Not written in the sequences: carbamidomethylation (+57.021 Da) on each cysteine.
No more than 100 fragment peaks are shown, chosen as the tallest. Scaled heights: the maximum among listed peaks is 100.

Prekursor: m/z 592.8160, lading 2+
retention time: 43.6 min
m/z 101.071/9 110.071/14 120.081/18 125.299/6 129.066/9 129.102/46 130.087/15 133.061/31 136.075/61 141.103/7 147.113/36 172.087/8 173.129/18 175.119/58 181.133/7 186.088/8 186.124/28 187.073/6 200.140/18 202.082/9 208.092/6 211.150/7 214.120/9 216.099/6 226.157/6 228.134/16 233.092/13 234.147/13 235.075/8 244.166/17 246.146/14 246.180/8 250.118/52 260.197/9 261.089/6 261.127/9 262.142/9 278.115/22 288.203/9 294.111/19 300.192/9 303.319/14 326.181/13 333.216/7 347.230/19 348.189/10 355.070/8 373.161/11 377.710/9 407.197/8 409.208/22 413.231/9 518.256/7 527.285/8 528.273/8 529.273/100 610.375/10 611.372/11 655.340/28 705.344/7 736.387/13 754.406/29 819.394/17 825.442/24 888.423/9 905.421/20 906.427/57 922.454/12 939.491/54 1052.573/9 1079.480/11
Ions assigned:
101.07 → imm Q
133.06 → y1
226.16 → b2
228.13 → y2-H2O
246.15 → y2
377.71 → b7++
413.23 → b8++
527.29 → b5
655.34 → b6
736.39 → b7-H2O
754.41 → b7
825.44 → b8
922.45 → b9-NH3
939.49 → b9
1052.57 → b10
Putative peptide: KPETAQVANIN - almost certain
Mods: none
Chemical formula: C50H85N15O18
Calculated monoisotopic mass: 1183.6197 Da
Mass error: -1.9 ppm
Share of listed intensity explained: 22%
Cleavages seen: 7 of 10
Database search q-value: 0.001
Measured neutral mass: 1183.617 Da
Termini: one end was not made by the enzyme

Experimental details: The proteins underwent trypsin digestion. How were the ions fragmented? By HCD.